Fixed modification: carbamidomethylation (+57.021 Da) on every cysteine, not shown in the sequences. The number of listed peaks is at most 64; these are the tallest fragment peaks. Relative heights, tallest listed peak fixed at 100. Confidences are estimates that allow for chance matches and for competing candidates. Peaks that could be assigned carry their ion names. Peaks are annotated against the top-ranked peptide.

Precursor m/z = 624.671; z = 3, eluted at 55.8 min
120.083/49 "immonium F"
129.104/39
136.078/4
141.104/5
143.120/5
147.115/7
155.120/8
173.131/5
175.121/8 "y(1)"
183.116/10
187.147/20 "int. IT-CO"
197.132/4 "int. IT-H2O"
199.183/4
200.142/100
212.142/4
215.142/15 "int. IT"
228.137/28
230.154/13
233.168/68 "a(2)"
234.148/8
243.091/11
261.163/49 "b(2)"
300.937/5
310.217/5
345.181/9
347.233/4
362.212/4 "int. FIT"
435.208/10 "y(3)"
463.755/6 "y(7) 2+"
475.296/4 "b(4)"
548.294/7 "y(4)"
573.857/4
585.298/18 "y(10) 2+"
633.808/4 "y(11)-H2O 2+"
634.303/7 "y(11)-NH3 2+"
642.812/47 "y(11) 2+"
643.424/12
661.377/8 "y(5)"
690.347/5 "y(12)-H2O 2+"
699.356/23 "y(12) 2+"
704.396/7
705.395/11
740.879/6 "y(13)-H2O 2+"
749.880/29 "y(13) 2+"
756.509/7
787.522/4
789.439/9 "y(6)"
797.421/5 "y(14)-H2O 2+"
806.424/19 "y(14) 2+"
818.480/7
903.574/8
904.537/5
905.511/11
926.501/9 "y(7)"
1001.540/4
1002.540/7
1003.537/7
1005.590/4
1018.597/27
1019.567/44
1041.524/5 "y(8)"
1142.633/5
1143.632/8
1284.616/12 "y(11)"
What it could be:
  LFITLN[+0.9840]GADHQLIMER, almost certain
Chemical formula: C83H134N22O25S; Measured neutral mass: 1870.991 Da; Residues the ladder does not order: L1-F2, G7-A8, M14-E15

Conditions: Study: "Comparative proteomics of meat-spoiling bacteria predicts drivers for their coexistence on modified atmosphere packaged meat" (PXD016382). Sample conditions: material: bacterial cells; medium: meat simulation medium; time: exponential growth phase. Protein cleavage by trypsin. Instrument: Q Exactive HF-X, HCD.